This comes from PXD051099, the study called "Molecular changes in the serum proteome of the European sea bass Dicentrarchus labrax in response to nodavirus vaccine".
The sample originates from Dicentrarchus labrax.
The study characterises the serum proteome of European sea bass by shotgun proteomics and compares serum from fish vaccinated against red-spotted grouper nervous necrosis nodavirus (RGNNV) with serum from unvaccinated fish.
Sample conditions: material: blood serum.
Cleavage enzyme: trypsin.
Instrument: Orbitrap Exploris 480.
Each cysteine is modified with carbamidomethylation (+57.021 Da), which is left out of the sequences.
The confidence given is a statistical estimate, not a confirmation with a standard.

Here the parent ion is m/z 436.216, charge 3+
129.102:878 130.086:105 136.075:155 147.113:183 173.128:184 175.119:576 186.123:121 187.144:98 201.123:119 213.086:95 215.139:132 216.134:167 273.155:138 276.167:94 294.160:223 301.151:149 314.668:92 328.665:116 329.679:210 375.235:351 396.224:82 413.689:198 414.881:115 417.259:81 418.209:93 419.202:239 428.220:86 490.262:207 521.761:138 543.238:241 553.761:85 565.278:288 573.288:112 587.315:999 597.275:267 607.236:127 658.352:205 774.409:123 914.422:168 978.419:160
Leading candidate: LSKDEM(+15.99)PDVTR
Reliability: 99%
PTMs: oxidation on M6
Calculated mass: 1305.6235 Da
Explained intensity: 53%
Bond coverage: 9 of 10
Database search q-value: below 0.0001
From protein: LRRCT domain-containing protein (A0A8P4KES8)
Measured neutral mass: 1305.626 Da
Order taken from the database: D4-E5
Fragment assignments: 175.12 y1; 276.17 y2; 375.24 y3; 490.26 y4; 587.32 y5; 294.16 y5++; 978.42 y8; 553.76 y9++; 597.28 y10++; 201.12 b2; 573.29 b5; 914.42 y8-CH4SO; 521.76 y9-CH4SO++; 565.28 y10-CH4SO++; 173.13 a2; 414.88 precursor-CH4SO+++; 213.09 int. PD; 216.13 int. SK